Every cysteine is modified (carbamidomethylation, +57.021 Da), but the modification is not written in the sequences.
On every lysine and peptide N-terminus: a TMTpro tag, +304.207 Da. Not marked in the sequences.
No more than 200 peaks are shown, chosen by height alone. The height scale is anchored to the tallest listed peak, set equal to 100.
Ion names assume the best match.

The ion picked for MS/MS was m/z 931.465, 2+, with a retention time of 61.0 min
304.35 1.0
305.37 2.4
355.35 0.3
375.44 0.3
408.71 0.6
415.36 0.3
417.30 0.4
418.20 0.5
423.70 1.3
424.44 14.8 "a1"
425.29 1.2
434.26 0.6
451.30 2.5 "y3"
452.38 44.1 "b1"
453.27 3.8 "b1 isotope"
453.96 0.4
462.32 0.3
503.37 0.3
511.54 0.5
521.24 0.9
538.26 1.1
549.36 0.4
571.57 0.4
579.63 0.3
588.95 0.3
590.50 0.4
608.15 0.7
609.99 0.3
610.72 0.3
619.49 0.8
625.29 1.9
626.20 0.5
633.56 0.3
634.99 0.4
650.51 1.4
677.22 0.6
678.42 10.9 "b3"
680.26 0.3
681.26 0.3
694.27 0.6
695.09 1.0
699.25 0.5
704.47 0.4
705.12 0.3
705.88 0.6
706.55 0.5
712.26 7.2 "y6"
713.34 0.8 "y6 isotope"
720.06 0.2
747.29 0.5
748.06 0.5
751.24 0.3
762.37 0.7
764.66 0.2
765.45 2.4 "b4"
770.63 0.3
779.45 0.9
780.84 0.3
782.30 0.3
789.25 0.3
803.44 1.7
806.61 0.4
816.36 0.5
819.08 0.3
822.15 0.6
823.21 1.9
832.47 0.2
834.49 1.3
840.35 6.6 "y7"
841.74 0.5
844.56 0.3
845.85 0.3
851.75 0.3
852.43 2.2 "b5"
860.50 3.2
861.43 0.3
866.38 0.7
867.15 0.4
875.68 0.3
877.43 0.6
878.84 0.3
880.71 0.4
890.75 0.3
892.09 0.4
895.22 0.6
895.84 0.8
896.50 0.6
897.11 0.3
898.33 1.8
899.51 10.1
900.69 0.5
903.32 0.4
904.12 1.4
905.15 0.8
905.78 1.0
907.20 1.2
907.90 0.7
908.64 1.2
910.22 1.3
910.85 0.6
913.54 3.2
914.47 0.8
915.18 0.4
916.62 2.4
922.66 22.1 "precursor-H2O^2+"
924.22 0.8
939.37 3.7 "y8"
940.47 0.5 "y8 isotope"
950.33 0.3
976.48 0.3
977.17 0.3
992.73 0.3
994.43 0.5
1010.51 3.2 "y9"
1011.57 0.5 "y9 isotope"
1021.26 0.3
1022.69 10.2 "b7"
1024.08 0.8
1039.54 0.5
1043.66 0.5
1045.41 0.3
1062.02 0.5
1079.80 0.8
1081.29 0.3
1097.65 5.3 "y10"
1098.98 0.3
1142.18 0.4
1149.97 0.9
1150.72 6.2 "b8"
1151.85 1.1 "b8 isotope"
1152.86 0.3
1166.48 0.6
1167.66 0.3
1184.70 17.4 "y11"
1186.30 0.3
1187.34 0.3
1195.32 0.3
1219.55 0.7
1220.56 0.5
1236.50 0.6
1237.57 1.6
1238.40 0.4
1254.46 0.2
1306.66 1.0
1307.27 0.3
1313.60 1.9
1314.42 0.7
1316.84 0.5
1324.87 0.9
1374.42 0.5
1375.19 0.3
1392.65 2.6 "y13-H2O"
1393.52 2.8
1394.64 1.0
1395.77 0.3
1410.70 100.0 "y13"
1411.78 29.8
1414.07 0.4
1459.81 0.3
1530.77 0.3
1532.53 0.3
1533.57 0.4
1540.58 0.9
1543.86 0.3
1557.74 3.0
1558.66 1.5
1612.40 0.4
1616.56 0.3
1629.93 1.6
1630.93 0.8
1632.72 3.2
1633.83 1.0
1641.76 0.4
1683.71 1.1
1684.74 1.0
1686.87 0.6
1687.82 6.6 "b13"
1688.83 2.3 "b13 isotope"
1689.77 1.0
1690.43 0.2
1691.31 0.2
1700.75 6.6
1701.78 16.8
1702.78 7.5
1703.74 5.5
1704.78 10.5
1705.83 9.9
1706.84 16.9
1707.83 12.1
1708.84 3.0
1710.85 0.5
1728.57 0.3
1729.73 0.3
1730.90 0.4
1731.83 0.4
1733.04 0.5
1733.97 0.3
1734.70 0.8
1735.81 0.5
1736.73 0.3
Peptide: FPESSAVQSSSFER, 0.99
Mods: only the fixed ones
Formula: C75[13C]7H125N19[15N]2O28
Intensity explained: 53%
Backbone bonds with an ion: 9 of 13
Protein match: SAFB-like transcription modulator (SLTM, Q9NWH9)
Protein positions: 779-792

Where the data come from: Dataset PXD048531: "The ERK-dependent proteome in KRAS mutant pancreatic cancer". The sample under study is from Homo sapiens. Proteins were cut into peptides with trypsin. The mass spectrometer used was Orbitrap Fusion Lumos, with CID as the fragmentation method. Fragment tolerance: 0.5 m/z.